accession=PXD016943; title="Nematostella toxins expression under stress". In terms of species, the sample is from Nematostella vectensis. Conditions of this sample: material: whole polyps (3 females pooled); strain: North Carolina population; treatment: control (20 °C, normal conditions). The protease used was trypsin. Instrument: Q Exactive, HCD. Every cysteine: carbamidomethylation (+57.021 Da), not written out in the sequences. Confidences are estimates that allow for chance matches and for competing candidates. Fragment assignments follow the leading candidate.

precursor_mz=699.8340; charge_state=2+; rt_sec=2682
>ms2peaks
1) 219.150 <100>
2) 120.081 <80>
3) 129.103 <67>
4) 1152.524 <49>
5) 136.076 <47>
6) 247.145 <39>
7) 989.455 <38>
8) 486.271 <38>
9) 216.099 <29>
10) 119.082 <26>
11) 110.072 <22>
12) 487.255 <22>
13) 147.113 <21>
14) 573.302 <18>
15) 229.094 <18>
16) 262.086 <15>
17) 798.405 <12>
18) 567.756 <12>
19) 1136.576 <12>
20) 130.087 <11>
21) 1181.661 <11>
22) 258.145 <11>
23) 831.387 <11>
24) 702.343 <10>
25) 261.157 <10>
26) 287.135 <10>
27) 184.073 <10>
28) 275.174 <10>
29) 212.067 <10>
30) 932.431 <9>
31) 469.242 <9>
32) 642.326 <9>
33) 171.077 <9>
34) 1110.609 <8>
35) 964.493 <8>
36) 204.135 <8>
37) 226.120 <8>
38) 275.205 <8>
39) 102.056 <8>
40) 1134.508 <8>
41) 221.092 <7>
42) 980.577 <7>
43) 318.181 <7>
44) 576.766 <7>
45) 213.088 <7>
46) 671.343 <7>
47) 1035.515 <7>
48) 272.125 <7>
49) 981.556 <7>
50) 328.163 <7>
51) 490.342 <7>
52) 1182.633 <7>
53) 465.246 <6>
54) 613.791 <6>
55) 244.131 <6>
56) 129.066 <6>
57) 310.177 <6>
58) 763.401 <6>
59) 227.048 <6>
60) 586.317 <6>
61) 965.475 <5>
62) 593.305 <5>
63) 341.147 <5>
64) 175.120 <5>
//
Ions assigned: 147.113 [y1+ +K], 261.157 [y2+ +N], 486.271 [y4+ +PQ], 573.302 [y5+ +S], 702.343 [y6+ +E], 831.387 [y7+ +E], 932.431 [y8+ +T], 989.455 [y9+ +G], 1152.524 [y10+ +Y], 576.766 [y10++], 247.145 [b2+ +FV], 129.103 [y1-H2O+], 130.087 [y1-NH3+], 244.131 [y2-NH3+], 469.242 [y4-NH3+], 1134.508 [y10-H2O+], 567.756 [y10-H2O++], 219.150 [a2+], 221.092 [int(YG)], 226.120 [int(PQ)], 102.056 [imm. E], 120.081 [imm. F], 136.076 [imm. Y]
Possible peptides:
- FVYGTEESPQNK: 99%
Mods: none
Matched intensity: 60%
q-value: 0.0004
Source protein: Failed axon connections homolog (NEMVEDRAFT_v1g98829, A7RZI7)
Taxon: Nematostella vectensis
Residues whose order the peaks leave open: F1-V2, P9-Q10